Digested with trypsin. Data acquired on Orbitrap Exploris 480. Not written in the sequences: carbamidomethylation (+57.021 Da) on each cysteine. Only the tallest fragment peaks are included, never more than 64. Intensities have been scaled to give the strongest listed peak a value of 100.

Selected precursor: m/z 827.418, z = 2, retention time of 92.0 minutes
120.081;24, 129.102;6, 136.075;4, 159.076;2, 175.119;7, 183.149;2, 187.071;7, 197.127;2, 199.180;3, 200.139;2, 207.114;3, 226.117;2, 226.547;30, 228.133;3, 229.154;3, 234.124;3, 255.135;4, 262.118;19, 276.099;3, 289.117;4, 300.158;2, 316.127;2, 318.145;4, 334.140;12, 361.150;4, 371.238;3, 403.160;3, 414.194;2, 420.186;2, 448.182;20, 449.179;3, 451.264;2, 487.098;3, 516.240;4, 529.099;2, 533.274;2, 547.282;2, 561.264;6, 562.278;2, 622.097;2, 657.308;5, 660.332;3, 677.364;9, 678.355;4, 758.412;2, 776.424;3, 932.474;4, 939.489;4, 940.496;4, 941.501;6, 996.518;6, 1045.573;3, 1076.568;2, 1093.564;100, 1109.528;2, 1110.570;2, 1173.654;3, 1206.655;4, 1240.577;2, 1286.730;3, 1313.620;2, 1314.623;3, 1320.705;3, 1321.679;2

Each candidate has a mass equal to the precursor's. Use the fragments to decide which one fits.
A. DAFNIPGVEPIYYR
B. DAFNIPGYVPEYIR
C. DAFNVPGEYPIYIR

Answer: B, DAFNIPGYVPEYIR. How many b and y ions does each candidate match? 11 for A, 14 for B and 7 for C.

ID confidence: high, 99%
Interpreted peaks:
| m/z | ion |
|---|---|
| 120.081 | imm(F) |
| 136.075 | imm(Y) |
| 159.076 | a2 |
| 175.119 | y1 |
| 187.071 | b2 |
| 197.127 | internal-VP |
| 200.139 | internal-NI-CO |
| 228.133 | internal-NI |
| 234.124 | internal-FN-CO |
| 262.118 | internal-FN |
| 316.127 | b3-H2O |
| 318.145 | internal-PGY |
| 334.140 | b3 |
| 420.186 | a4 |
| 448.182 | b4 |
| 451.264 | y3 |
| 533.274 | a5 |
| 547.282 | y9^2 |
| 561.264 | b5 |
| 660.332 | y5-NH3 |
| 677.364 | y5 |
| 758.412 | y6-H2O |
| 776.424 | y6 |
| 939.489 | y7 |
| 940.496 | y7 13C |
| 996.518 | y8 |
| 1093.564 | y9 |
| 1206.655 | y10 |
| 1320.705 | y11 |